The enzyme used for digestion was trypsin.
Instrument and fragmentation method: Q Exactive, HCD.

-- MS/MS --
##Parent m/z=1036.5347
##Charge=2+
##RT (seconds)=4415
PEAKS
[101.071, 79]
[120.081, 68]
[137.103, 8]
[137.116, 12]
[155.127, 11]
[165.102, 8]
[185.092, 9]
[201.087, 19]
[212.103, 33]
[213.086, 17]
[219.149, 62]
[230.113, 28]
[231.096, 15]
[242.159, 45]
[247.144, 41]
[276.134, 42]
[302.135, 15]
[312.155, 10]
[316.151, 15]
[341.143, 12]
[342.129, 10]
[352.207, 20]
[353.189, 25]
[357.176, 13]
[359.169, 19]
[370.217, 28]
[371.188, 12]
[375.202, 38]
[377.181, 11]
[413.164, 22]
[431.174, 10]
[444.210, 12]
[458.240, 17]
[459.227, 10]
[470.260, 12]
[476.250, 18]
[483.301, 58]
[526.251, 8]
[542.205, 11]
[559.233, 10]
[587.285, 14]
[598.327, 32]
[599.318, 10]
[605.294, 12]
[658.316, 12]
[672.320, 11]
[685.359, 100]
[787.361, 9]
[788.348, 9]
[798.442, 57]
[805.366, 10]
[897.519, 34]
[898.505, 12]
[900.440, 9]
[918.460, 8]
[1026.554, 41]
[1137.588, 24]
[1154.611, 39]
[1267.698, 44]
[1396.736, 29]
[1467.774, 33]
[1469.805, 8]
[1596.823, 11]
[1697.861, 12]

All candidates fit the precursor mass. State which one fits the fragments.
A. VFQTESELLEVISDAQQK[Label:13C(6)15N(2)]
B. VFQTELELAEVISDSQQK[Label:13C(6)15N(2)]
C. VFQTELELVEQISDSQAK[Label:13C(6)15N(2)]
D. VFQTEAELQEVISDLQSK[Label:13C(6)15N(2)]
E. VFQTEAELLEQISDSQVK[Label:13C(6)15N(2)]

D: VFQTEAELQEVISDLQSK[Label:13C(6)15N(2)].

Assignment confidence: 99%
Fragment ions: 101.07 imm(Q), 120.08 imm(F), 137.12 y_1-H2O, 155.13 y_1, 201.09 internal EA, 212.10 internal QT-H2O, 213.09 internal TE-H2O, 219.15 a_2, 230.11 internal QT, 231.10 internal TE, 242.16 y_2, 247.14 b_2, 276.13 internal FQ, 302.14 internal TEA, 316.15 internal ISD, 352.21 y_3-H2O, 353.19 y_3-NH3, 357.18 internal QEV, 359.17 internal FQT-H2O, 370.22 y_3, 375.20 b_3, 377.18 internal FQT, 431.17 internal TEAE, 444.21 internal SDLQ, 458.24 b_4-H2O, 459.23 b_4-NH3, 470.26 internal LQEV, 476.25 b_4, 483.30 y_4, 587.29 b_5-H2O, 598.33 y_5, 605.29 b_5, 658.32 b_6-H2O, 685.36 y_6, 787.36 b_7-H2O, 788.35 b_7-NH3, 798.44 y_7, 805.37 b_7, 897.52 y_8, 900.44 b_8-H2O, 918.46 b_8, 1026.55 y_9, 1137.59 y_10-NH3, 1154.61 y_10, 1267.70 y_11, 1396.74 y_12, 1467.77 y_13, 1596.82 y_14, 1697.86 y_15